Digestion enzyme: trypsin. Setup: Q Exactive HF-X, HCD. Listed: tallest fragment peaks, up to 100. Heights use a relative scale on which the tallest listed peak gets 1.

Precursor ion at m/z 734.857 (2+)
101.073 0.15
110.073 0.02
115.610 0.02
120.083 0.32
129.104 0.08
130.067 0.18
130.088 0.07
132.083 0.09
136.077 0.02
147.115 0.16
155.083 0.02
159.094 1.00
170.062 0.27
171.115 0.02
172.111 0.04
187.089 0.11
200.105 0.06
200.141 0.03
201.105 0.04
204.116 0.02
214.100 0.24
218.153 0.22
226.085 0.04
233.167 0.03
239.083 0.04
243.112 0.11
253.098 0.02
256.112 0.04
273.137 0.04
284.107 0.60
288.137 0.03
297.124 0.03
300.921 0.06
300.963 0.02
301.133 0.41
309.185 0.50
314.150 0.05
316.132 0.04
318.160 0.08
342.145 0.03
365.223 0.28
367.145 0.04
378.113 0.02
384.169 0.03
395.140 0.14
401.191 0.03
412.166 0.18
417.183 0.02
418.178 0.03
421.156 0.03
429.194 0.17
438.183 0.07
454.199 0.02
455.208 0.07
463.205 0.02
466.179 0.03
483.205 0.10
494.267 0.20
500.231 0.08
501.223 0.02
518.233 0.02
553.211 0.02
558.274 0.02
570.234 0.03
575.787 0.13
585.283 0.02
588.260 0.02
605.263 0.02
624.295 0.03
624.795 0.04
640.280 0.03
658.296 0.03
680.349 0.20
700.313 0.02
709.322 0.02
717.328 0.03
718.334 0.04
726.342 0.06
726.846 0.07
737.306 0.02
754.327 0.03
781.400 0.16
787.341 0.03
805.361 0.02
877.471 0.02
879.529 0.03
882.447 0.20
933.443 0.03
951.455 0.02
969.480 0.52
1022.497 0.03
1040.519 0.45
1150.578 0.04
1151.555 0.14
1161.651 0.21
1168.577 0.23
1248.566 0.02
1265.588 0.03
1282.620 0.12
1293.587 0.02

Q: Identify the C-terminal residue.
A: Lysine (K)

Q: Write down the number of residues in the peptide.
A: Its length is 12 residues.

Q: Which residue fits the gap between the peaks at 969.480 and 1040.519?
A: That is a gap of 71.039, so it matches alanine (A) (residue mass 71.037).

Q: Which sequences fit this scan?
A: WNQASTTWEFAK (0.99)

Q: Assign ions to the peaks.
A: {"imm Q": 101.073, "imm F": 120.083, "y1-H2O": 129.104, "y1-NH3": 130.088, "y1": 147.115, "imm W": 159.094, "internal QA-CO": 172.111, "internal QA": 200.105, "y2-H2O": 200.141, "y2": 218.153, "internal NQ": 243.112, "a2": 273.137, "b2-NH3": 284.107, "internal TW": 288.137, "b2": 301.133, "internal NQA": 314.150, "internal WE": 316.132, "y3": 365.223, "b3-NH3": 412.166, "internal TWE": 417.183, "b3": 429.194, "internal WEF": 463.205, "b4-NH3": 483.205, "y4": 494.267, "b4": 500.231, "internal TTWE": 518.233, "b5-NH3": 570.234, "y10-H2O++": 575.787, "y5": 680.349, "prec-NH3++": 726.342, "prec-NH3++ 13C": 726.846, "y6": 781.400, "y7": 882.447, "y8": 969.480, "y9": 1040.519, "y10-H2O": 1150.578, "y10-NH3": 1151.555, "y10": 1168.577, "y11-NH3": 1265.588, "y11": 1282.620}

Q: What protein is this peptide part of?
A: Oligopeptide ABC transporter, periplasmic oligopeptide-binding protein OppA (TC 3.A.1.5.1) (C122C_1493, A0ABM9V7F6, Leuconostoc gasicomitatum), residues 215 to 226 (not unique: other genes encoding it, 1).

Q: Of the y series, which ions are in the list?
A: y1, y2, y3, y4, y5, y6, y7, y8, y9, y10 and y11.

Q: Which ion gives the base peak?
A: The signal at m/z 159.094 is annotated imm W: the immonium ion of tryptophan.

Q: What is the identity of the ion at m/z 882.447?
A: Peak at m/z 882.447, assigned y7: the last 7 residues (TTWEFAK), charge 1+.